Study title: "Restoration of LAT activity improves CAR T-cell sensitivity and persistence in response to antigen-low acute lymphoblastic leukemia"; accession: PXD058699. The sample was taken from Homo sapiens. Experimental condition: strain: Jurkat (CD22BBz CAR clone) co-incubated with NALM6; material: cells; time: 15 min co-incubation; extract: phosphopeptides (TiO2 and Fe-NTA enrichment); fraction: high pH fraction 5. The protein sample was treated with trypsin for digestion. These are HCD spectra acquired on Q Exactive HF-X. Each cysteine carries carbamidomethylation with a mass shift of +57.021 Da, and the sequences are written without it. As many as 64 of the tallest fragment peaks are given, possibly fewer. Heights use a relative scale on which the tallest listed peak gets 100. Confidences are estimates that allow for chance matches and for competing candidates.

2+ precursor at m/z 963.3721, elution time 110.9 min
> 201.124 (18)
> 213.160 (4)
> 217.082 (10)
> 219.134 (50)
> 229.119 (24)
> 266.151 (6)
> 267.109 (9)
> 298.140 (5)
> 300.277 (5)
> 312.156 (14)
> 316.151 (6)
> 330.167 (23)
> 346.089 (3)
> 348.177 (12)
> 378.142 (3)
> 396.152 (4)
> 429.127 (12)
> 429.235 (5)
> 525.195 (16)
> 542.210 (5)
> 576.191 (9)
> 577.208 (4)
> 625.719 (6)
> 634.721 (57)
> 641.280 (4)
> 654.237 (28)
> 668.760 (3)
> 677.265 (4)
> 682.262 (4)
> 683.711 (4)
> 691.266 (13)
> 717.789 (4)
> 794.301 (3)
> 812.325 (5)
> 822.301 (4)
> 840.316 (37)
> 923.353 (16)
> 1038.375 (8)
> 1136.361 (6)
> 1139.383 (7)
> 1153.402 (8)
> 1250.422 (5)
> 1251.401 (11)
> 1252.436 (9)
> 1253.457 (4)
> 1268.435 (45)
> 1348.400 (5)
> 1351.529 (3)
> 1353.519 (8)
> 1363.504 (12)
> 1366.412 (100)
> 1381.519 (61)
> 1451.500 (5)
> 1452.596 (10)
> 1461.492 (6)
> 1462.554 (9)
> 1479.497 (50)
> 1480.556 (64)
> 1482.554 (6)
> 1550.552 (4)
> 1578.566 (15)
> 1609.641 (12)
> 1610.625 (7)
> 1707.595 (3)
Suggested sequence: HEEEEWT(ph)DDDLVESL, high, 99%
PTMs: phosphorylation on T7
Elemental formula: C78H113N18O37P
Theoretical neutral mass: 1924.7252 Da
Precursor mass error: +2.3 ppm
Cleavages seen: 10 of 14
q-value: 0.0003
Protein match: Cyclin-H (CCNH, P51946)
Order taken from the database: H1-E2, T7-D8, S14-L15
Peak labels: 201.12 y(2)-H2O | 213.16 internal-LV | 217.08 internal-ES | 219.13 y(2) | 229.12 internal-DL | 267.11 b(2) | 298.14 internal-VES-H2O | 316.15 internal-VES | 330.17 y(3)-H2O | 346.09 internal-DDD | 348.18 y(3) | 378.14 b(3)-H2O | 396.15 b(3) | 429.24 y(4)-H2O | 525.20 b(4) | 577.21 b(9)-H3PO4++ | 634.72 b(10)-H3PO4++ | 654.24 b(5) | 683.71 b(10)++ | 691.27 b(11)-H3PO4++ | 812.33 a(6) | 822.30 b(6)-H2O | 840.32 b(6) | 923.35 b(7)-H3PO4 | 1038.38 b(8)-H3PO4 | 1136.36 b(8) | 1153.40 b(9)-H3PO4 | 1268.44 b(10)-H3PO4 | 1348.40 b(10)-H2O | 1366.41 b(10) | 1381.52 b(11)-H3PO4 | 1451.50 a(11) | 1461.49 b(11)-H2O | 1479.50 b(11) | 1578.57 b(12) | 1609.64 b(13)-H3PO4 | 1707.60 b(13)